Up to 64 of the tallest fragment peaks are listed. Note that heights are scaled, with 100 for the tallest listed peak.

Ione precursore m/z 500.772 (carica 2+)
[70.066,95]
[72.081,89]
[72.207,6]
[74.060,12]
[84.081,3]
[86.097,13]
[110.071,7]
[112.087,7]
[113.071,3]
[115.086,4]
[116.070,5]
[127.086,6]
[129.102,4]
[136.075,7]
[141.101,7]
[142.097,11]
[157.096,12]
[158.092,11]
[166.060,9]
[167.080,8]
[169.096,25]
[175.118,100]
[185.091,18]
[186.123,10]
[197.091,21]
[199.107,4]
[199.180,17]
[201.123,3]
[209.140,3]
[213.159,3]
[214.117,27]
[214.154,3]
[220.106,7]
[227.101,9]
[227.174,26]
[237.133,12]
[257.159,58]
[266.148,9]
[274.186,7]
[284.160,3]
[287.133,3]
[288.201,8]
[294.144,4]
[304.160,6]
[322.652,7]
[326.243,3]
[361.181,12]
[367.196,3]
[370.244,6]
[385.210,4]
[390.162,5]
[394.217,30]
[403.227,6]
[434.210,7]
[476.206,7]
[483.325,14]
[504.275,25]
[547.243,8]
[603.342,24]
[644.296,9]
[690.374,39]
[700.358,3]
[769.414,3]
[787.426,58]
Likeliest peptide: VNPSVTVER, probability 0.99
Modified residues: none
Elemental formula: C42H73N13O15
Share of listed intensity explained: 64%
Organism: Nitrospira moscoviensis
Observed mass: 999.529 Da
Order not fixed by the main ion series: V1-N2
Ion assignments:
mz,ion
70.066,immonium P
72.081,immonium V
74.060,immonium T
112.087,immonium R-NH3
157.096,int(PS-CO)
158.092,y1-NH3
167.080,int(PS-H2O)
175.118,y1
185.091,int(PS)
186.123,a2
197.091,b2-NH3
201.123,int(VT)
214.117,b2
266.148,int(PSV-H2O)
284.160,int(PSV)
287.133,y2-NH3
294.144,b3-NH3
304.160,y2
385.210,y7-H2O++
394.217,y7++
403.227,y3
504.275,y4
603.342,y5
690.374,y6
769.414,y7-H2O
787.426,y7
Likely co-fragmented peptide: VHPEYAGTPADGER/3 at m/z 500.23, with b2 237.133, y3 361.181, y4 476.206, y5 547.243, y6 644.296

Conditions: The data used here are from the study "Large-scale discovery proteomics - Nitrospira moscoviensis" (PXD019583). Organism: Nitrospira moscoviensis. Sample details: run type: fraction series; strain: M-1; genome: NZ_CP011801.1; material: cells; medium: NOB mineral salts medium with nitrite; setting: membrane bioreactor, steady state; extract: soluble protein fraction, high pH reversed-phase fractionated; fraction: high pH fraction 2. Proteins were digested with trypsin. Spectra from Q Exactive.